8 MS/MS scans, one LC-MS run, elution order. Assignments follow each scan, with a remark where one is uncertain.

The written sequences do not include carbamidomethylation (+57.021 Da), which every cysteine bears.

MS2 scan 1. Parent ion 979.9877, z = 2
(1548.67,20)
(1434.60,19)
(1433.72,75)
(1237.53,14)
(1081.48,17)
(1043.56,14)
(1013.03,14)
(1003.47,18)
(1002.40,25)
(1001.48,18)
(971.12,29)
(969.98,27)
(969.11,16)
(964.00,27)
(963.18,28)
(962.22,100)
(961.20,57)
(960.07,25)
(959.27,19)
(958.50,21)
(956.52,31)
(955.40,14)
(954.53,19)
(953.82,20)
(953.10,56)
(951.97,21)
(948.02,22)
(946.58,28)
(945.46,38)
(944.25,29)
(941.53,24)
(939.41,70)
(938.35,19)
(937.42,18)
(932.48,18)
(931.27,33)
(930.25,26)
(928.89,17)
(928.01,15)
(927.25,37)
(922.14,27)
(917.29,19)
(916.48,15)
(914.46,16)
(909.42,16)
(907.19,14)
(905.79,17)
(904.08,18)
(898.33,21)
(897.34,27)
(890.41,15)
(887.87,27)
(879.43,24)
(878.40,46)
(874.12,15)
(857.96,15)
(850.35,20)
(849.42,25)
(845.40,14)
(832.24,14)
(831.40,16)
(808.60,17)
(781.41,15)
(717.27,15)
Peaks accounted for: y7 878.40; y13 1433.72; y13^2 717.27; y14 +D 1548.67; y15^2 +I 831.40; y16^2 +I 887.87; b11 1081.48; b8 or y6 781.41; p-H2O^2 971.12; y7+i 879.43; y13+i 1434.60
Best candidate: LAIIDPASGDQPLYNEDK 90%

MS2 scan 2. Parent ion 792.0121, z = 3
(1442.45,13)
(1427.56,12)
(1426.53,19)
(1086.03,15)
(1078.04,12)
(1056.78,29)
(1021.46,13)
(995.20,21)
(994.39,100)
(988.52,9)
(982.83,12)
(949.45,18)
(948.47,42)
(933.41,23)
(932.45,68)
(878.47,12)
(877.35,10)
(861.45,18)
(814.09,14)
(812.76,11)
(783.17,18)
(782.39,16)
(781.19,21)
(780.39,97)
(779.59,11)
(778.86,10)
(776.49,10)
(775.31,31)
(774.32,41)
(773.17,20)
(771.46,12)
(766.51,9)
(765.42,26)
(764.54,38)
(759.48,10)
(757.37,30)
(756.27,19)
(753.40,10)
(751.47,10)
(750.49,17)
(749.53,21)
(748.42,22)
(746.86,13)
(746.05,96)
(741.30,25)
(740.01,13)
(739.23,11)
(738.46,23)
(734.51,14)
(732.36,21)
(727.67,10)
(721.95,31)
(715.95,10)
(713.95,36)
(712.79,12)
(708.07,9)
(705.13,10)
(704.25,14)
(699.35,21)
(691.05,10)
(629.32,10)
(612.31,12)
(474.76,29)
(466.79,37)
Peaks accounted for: y7 780.39; y9 +PA 948.47; y9^2 474.76; y14^2 757.37; y16^2 +IE 878.47; b7 732.36; b8 +E 861.45; b13 1426.53; b13^2 713.95; b20^2 1086.03; b14-H2O^2 753.40; y9+i 949.45; b13+i 1427.56
Best candidate: MLMDGAIEYEDGTPATEAQM[+15.9949]GK 55%

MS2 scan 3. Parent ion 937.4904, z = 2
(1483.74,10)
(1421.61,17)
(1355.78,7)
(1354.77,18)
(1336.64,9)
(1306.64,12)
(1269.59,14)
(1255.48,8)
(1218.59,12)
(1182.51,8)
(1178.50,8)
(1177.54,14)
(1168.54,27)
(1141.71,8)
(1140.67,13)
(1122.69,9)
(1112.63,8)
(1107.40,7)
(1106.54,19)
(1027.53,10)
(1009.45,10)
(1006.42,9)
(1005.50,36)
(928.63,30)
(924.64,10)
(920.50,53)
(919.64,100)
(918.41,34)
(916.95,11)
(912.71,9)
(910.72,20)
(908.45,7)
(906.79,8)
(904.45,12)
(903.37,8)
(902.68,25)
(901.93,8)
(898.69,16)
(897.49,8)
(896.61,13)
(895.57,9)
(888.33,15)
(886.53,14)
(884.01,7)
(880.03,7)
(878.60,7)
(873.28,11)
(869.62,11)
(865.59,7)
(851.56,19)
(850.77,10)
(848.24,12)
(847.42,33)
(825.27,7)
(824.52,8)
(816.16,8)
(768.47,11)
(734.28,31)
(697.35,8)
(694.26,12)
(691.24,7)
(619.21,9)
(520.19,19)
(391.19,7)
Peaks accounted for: y3 +SER 391.19; y4 +E 520.19; y5 +V 619.21; y6 +D 734.28; y7 +L 847.42; y8 +A 918.41; y9 +S 1005.50; y10 +T 1106.54; y11 +A 1177.54; y12 +E 1306.64; y13 +D 1421.61; y15^2 +LL 824.52; b6 697.35; b7 +A 768.47; b8 +T 869.62; b10 +SA 1027.53; b11 +L 1140.67; b13 +DV 1354.77; b14 +E 1483.74; b8-H2O 851.56; b10-H2O 1009.45; b11-H2O 1122.69; b13-H2O 1336.64; a11 1112.63; p-H2O^2 928.63; y7+i 848.24; y9+i 1006.42; y10+i 1107.40; b11+i 1141.71; y11+i 1178.50; b13+i 1355.78
Best candidate: ILLLDEATSALDVESER 99%

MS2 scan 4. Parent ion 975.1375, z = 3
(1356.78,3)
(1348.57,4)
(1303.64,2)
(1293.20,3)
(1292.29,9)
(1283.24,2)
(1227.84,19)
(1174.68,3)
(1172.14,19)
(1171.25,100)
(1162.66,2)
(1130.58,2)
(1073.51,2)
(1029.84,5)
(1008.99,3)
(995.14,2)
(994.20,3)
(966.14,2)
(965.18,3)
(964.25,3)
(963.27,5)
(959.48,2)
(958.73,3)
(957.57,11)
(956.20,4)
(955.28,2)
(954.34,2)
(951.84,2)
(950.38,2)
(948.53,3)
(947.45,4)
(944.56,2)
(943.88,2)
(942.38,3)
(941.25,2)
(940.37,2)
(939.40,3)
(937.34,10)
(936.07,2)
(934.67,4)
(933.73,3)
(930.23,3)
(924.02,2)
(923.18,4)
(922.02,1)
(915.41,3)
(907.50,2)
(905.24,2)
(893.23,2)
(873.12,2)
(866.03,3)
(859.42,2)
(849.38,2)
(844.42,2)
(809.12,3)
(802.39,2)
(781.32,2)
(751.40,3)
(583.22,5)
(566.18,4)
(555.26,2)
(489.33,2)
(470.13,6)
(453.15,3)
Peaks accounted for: y17^2 923.18; y19^2 +AA 994.20; y22^2 +PWA 1171.25; y23^2 +I 1227.84; y24^2 +E 1292.29; y25^2 +E 1356.78; b4 470.13; b5 +I 583.22; b8 +PWA 937.34; b18^2 957.57; b4-NH3 453.15; b5-NH3 566.18
Best candidate: NPEEIPWAAAGAEYVVESTGVFTDKDK 90%

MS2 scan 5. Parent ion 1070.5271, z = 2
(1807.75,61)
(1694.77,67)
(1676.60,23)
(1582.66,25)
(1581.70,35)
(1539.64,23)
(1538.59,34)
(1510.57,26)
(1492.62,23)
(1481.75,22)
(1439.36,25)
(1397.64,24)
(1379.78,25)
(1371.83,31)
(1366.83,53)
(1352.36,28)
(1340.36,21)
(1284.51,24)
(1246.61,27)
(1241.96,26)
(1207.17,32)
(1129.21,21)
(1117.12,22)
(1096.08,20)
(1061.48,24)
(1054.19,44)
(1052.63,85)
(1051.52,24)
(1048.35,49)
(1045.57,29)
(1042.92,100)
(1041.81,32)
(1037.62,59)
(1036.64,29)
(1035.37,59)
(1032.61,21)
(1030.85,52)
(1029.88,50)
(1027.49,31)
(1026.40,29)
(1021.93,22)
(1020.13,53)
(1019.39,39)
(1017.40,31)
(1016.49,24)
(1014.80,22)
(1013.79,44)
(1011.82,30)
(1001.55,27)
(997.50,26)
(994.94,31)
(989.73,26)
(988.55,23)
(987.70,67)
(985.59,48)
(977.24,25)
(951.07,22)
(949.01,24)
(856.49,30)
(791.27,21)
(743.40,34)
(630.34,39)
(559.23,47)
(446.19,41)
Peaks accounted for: y4 446.19; y5 +L 559.23; y6 +A 630.34; y7 +L 743.40; y8 +L 856.49; y9 +M 987.70; y12 +YES 1366.83; y13 +D 1481.75; y14 +G 1538.59; y19^2 985.59; y20^2 +V 1035.37; b13 1284.51; b14 +L 1397.64; b15 +L 1510.57; b16 +A 1581.70; b17 +L 1694.77; b18 +L 1807.75; b11-H2O 1048.35; b15-H2O 1492.62; b17-H2O 1676.60; p-H2O^2 1061.48; y9+i 988.55; y14+i 1539.64; b16+i 1582.66
Best candidate: AVAGDTSGDYESMLLALLGKE 99%

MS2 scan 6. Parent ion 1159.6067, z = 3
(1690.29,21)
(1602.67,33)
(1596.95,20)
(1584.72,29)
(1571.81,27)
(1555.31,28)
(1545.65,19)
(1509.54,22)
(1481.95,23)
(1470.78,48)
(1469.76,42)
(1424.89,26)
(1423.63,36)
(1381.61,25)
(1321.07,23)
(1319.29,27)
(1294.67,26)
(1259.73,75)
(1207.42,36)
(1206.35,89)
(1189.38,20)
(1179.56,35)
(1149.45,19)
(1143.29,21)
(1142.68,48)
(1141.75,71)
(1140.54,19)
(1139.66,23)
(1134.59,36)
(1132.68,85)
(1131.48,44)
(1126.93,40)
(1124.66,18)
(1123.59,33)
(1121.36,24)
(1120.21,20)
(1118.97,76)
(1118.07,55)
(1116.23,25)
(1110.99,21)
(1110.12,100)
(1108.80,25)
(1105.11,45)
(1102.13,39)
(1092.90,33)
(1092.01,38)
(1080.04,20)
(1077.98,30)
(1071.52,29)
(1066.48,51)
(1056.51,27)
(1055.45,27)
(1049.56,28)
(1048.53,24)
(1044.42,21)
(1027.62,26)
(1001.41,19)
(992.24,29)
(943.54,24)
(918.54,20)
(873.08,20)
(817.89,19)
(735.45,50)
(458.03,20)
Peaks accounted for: y8 943.54; y9 +Q 1071.52; y11 +ST 1259.73; y13 +PI 1469.76; y13^2 735.45; y14 +D 1584.72; y19^2 1027.62; y20^2 +E 1092.01; y21^2 +D 1149.45; y22^2 +L 1206.35; y24^2 +LL 1319.29; y27^2 +PEV 1481.95; b10 1066.48; b11 +L 1179.56; b12 +D 1294.67; b13 +E 1423.63; b26^2 1381.61; b29^2 +EEA 1545.65; b30^2 +I 1602.67; b10-H2O 1048.53; b10-NH3 1049.56
Best candidate: TLANDPEVLLLDEPTSALDPISTQNIEEAIVR 90%

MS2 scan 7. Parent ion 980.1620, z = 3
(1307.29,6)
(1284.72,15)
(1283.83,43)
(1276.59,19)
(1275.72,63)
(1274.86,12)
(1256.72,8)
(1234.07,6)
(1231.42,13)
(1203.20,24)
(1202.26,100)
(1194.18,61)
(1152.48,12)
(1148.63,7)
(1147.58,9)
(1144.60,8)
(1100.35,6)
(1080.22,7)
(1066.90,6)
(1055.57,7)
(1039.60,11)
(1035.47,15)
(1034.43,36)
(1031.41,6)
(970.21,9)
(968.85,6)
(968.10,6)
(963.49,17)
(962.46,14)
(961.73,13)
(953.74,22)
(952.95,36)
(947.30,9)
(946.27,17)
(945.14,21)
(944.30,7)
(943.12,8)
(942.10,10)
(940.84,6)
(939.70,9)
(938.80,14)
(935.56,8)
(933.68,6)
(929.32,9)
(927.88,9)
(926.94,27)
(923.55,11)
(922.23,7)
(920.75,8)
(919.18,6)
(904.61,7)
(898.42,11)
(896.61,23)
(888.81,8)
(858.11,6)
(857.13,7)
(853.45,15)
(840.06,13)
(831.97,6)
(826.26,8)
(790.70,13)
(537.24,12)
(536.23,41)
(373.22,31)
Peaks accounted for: y3 +PEK 373.22; y4 +Y 536.23; y9 1034.43; y10 +L 1147.58; y17^2 970.21; y19^2 +IM[+15.9949] 1100.35; b8 853.45; b14^2 790.70; b15^2 +V 840.06; b16^2 +L 896.61; b17^2 +L 952.95; b21^2 1152.48; b22^2 +V 1202.26; b23^2 +Y 1283.83; b23-H2O^2 1274.86; a11 1144.60; y4+i 537.24; y9+i 1035.47; y10+i 1148.63
Best candidate: VIENANVIM[+15.9949]ATYEDVLLGDVQVYPEK 90%

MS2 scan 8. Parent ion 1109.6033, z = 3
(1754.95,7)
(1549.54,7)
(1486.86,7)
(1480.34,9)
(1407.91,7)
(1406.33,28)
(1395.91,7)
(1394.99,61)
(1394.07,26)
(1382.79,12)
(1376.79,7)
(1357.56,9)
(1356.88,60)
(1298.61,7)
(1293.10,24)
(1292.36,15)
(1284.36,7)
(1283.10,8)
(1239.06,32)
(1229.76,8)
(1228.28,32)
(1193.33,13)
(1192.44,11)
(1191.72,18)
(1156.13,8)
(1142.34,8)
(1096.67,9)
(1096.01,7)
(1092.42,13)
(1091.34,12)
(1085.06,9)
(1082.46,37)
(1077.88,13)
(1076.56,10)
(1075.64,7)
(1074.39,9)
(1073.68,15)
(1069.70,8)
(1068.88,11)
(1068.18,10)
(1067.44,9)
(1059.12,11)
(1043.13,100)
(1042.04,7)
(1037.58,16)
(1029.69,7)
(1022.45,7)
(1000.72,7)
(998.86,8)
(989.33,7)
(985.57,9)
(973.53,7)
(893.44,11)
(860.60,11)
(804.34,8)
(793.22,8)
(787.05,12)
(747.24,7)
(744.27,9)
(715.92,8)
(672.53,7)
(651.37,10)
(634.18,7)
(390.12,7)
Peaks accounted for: y5 634.18; y6 +L 747.24; y7 +L 860.60; y9 +VD 1074.39; y14^2 787.05; y16^2 +LV 893.44; y20^2 1142.34; y21^2 +T 1192.44; y22^2 +A 1228.28; y23^2 +Q 1292.36; y24^2 +E 1356.88; y25^2 +V 1406.33; y28^3 +PAF 1043.13; b7 744.27; b16 1754.95; b26^2 1382.79; y11^2 or b12^2 651.37; y19^2 or b20^2 1077.88
Best candidate: EAPAFVEQATEQQILVTGIKVVDLLAPYQR 99%

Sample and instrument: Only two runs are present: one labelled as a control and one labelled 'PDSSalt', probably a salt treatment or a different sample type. Digestion of the proteins employed trypsin. The peptide ions were fragmented by CID. Fragments were measured at unit resolution, so match them within 0.5 m/z.